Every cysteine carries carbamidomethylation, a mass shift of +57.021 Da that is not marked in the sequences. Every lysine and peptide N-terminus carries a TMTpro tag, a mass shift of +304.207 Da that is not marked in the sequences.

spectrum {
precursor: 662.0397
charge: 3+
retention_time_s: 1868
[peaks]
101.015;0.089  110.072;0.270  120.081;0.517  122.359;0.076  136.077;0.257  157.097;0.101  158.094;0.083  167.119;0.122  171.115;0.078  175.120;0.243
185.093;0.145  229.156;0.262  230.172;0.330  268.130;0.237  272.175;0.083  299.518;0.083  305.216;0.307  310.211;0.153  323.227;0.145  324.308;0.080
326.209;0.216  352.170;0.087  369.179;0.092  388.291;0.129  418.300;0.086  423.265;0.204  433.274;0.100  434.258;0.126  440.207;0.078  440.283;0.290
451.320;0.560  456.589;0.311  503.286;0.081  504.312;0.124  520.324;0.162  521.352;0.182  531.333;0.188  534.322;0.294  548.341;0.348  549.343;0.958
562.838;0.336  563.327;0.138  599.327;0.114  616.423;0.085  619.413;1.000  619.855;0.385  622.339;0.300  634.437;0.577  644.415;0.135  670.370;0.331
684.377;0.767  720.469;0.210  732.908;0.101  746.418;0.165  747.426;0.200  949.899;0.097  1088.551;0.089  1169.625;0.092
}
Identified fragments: 229.156 = y2, 326.209 = y3, 423.265 = y4, 520.324 = y5, 746.418 = y7, 434.258 = b1, 534.322 = b4²⁺, 562.838 = b5²⁺, 619.855 = b6²⁺, 684.377 = b7²⁺, 732.908 = b8²⁺, 503.286 = b2-H2O, 305.216 = cleaved tag
Candidates: {"ESNKGNEPPPPPL": 0.99}
PTMs: only the fixed ones
Formula: C76[13C]14H144N18[15N]4O27
Precursor error: +2.5 ppm
Share of listed intensity explained: 25%
Cleavages seen: 9 of 12
From protein: E3 ubiquitin-protein ligase KCMF1 (Kcmf1, Q80UY2)
Position in protein: 369-381
Species: Mus musculus

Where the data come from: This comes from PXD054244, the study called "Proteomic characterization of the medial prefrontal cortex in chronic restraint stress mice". Biological source: Mus musculus. The sample: material: medial prefrontal cortex. The protease used was trypsin. MS instrument: Orbitrap Fusion Lumos.